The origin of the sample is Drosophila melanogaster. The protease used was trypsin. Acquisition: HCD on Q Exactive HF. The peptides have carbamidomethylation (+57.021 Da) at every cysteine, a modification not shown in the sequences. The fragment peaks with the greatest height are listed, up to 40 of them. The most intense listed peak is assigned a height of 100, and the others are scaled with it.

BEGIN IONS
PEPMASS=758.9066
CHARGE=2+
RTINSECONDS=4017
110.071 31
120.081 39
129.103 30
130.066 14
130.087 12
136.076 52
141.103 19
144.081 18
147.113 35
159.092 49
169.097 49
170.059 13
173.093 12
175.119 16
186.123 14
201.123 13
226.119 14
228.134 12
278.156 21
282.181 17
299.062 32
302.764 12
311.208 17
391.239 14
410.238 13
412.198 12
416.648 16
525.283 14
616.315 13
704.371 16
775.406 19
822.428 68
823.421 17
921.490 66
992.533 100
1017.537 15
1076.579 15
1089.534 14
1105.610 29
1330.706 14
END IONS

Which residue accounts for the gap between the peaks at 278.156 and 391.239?
The distance between the peaks is 113.083, which fits the residue mass of leucine or isoleucine (L/I), 113.084.

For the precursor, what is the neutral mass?
Take the m/z, subtract 1.00728, multiply what remains by 2, and you get 1515.799 Da.

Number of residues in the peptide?
Number of residues: 14.

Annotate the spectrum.
y1-H2O at 129.103, y1-NH3 at 130.087, int PA-CO at 141.103, y1 at 147.113, W immonium at 159.092, int PA at 169.097, int GPA at 226.119, int AVG at 228.134, y2 at 278.156, int PAL at 282.181, y3 at 391.239, b4 at 412.198, b5 at 525.283, y7 at 822.428, y8 at 921.490, y9 at 992.533, y10 at 1105.610, y13 at 1330.706

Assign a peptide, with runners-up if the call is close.
WGPALAVGCTIIMK [0.99]